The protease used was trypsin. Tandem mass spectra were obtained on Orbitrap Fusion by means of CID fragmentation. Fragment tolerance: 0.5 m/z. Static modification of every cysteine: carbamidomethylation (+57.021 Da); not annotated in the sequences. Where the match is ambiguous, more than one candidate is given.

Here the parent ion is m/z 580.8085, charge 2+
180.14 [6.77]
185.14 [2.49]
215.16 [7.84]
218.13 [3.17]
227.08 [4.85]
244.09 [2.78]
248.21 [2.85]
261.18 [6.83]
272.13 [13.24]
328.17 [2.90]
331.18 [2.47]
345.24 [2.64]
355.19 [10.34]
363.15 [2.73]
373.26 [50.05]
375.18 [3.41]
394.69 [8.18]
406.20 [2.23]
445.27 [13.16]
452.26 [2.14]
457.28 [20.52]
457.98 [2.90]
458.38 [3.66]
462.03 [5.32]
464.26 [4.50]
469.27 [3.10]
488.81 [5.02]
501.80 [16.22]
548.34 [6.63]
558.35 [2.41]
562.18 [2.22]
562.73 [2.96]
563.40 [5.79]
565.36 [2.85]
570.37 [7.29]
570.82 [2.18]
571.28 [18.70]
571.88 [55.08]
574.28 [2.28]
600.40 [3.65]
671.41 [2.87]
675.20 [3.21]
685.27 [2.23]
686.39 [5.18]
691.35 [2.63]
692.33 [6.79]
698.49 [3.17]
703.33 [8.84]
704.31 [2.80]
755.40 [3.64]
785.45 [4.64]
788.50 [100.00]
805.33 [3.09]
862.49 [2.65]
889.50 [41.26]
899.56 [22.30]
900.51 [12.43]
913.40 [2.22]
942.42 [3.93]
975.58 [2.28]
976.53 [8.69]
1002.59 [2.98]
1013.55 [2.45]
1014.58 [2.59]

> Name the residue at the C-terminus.
Lysine, symbol K.

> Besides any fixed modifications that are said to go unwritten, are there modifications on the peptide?
None to report.

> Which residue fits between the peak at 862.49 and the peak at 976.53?
Gap 114.04: asparagine (N), residue mass 114.04.

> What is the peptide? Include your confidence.
LANGLEVTDTK
Estimated probability: 0.99

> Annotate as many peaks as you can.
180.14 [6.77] ?
185.14 [2.49] b2
215.16 [7.84] ?
218.13 [3.17] ?
227.08 [4.85] ?
244.09 [2.78] ?
248.21 [2.85] y2
261.18 [6.83] ?
272.13 [13.24] ?
328.17 [2.90] a4
331.18 [2.47] ?
345.24 [2.64] y3-18
355.19 [10.34] ?
363.15 [2.73] y3
373.26 [50.05] ?
375.18 [3.41] ?
394.69 [8.18] ?
406.20 [2.23] ?
445.27 [13.16] ?
452.26 [2.14] b5-17
457.28 [20.52] ?
457.98 [2.90] ?
458.38 [3.66] ?
462.03 [5.32] ?
464.26 [4.50] y4
469.27 [3.10] b5
488.81 [5.02] ?
501.80 [16.22] ?
548.34 [6.63] ?
558.35 [2.41] ?
562.18 [2.22] ?
562.73 [2.96] ?
563.40 [5.79] y5
565.36 [2.85] ?
570.37 [7.29] ?
570.82 [2.18] ?
571.28 [18.70] ?
571.88 [55.08] prec-18^2
574.28 [2.28] ?
600.40 [3.65] ?
671.41 [2.87] ?
675.20 [3.21] ?
685.27 [2.23] ?
686.39 [5.18] ?
691.35 [2.63] ?
692.33 [6.79] y6
698.49 [3.17] ?
703.33 [8.84] ?
704.31 [2.80] ?
755.40 [3.64] ?
785.45 [4.64] ?
788.50 [100.00] y7-17
805.33 [3.09] y7
862.49 [2.65] y8
889.50 [41.26] ?
899.56 [22.30] ?
900.51 [12.43] ?
913.40 [2.22] b9
942.42 [3.93] ?
975.58 [2.28] ?
976.53 [8.69] y9
1002.59 [2.98] ?
1013.55 [2.45] ?
1014.58 [2.59] b10

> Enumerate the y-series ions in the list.
y2, y3, y4, y5, y6, y7, y8 and y9.

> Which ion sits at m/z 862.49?
m/z 862.49 corresponds to y8, i.e. the last 8 residues (GLEVTDTK), charge 1+.

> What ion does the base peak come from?
Assignment for m/z 788.50: y7-17, i.e. the last 7 residues (LEVTDTK), charge 1+ after loss of ammonia.

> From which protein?
peptidylprolyl isomerase (AB1Y20_016014, A0AB34K062), residues 293 to 303.